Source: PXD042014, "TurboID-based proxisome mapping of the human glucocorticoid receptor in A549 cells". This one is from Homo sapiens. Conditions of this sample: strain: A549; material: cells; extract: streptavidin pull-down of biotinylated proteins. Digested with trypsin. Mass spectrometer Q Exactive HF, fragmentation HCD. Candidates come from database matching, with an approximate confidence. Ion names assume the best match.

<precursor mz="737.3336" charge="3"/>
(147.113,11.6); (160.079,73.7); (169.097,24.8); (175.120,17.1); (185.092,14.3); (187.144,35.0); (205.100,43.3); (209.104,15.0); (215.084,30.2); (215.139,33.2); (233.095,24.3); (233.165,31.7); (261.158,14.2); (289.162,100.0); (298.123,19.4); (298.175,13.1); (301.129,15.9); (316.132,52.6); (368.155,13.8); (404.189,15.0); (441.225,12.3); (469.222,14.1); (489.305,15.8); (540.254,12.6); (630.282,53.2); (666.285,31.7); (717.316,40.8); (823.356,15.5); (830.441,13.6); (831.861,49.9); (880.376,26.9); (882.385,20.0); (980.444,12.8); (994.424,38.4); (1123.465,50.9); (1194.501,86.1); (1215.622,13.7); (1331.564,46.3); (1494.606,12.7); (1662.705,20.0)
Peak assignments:
175.120 → y1
289.162 → y2
404.189 → y3
630.282 → y5
717.316 → y6
880.376 → y7
994.424 → y8
1123.465 → y9
1194.501 → y10
1331.564 → y11
666.285 → y11^2
1662.705 → y14
831.861 → y14^2
882.385 → y15^2
233.095 → b2
980.444 → y17-H2O^2
215.084 → b2-H2O
316.132 → b3-H2O
205.100 → a2
169.097 → PA internal
185.092 → SP internal
187.144 → TL-CO internal
209.104 → HA internal
215.139 → TL internal
301.129 → YH internal
469.222 → PAYH internal
540.254 → PAYHA internal
Match: MTTLTPAYHAENYSPEDNR
Confidence: 99%
PTMs: none
Calculated mass: 2208.9746 Da
Error: +2.0 ppm
Share of listed intensity explained: 78%
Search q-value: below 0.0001
Protein: Glutamine-dependent NAD(+) synthetase (NADSYN1, Q6IA69)
Organism: Homo sapiens